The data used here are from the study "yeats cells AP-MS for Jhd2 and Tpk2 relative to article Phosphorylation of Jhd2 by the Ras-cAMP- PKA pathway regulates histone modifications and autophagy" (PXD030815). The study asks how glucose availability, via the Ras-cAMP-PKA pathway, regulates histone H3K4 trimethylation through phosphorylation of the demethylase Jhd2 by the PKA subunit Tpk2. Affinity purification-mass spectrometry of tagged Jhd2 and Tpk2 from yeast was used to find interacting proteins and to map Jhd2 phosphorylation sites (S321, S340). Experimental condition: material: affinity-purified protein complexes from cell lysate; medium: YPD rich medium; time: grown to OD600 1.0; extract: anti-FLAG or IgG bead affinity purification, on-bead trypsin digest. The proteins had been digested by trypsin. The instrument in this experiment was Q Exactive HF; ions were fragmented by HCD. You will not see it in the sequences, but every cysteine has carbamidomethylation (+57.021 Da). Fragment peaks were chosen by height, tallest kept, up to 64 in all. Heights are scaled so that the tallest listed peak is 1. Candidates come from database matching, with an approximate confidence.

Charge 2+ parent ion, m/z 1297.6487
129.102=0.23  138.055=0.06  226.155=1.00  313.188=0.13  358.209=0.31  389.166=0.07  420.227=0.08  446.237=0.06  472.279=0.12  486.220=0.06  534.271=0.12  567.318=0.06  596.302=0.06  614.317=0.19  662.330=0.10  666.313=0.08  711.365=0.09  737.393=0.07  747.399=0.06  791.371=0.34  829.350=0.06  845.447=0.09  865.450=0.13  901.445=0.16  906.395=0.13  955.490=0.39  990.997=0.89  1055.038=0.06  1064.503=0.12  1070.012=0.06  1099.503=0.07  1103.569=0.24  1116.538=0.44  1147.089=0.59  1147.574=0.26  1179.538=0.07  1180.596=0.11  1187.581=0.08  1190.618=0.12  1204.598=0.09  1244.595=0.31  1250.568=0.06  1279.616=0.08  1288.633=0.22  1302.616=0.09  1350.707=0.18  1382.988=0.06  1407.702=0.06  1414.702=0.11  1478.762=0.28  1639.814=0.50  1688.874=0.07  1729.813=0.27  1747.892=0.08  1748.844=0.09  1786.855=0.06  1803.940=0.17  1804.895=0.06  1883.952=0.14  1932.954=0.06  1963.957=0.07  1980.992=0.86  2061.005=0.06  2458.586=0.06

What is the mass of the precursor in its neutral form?
Result 2593.283 Da; calc: (m/z − 1.00728) × 2.

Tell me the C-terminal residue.
Lysine [K].

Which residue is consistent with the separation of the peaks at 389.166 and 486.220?
The gap equals 97.054 and corresponds to proline (P), which has a residue mass of 97.053.

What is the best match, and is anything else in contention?
#1 SVDSPKPPFPQGIGAPIDEQNCIK	very strong, 99%

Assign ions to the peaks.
{"y1-H2O": 129.102, "int PK": 226.155, "int SPK": 313.188, "b4": 389.166, "y3": 420.227, "b5": 486.220, "y4": 534.271, "b6-H2O": 596.302, "b6": 614.317, "y5": 662.330, "b7": 711.365, "y6": 791.371, "y7": 906.395, "b9": 955.490, "y18²⁺": 990.997, "y19²⁺": 1055.038, "y9-NH3": 1099.503, "y20²⁺": 1103.569, "y9": 1116.538, "y21²⁺": 1147.089, "b11": 1180.596, "y10": 1187.581, "y22²⁺": 1204.598, "y11": 1244.595, "parent-H2O²⁺": 1288.633, "b13": 1350.707, "y13": 1414.702, "b15": 1478.762, "y15": 1639.814, "b18": 1803.940, "y17": 1883.952, "b19": 1932.954, "y18-NH3": 1963.957, "y18": 1980.992, "b20": 2061.005}

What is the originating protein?
Aromatic/aminoadipate aminotransferase 1 (ARO8, P53090), residues 56 to 79.

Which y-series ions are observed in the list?
y3, y4, y5, y6, y7, y9, y10, y11, y13, y15, y17, y18, y19, y20, y21 and y22.

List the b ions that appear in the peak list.
b4, b5, b6, b7, b9, b11, b13, b15, b18, b19 and b20.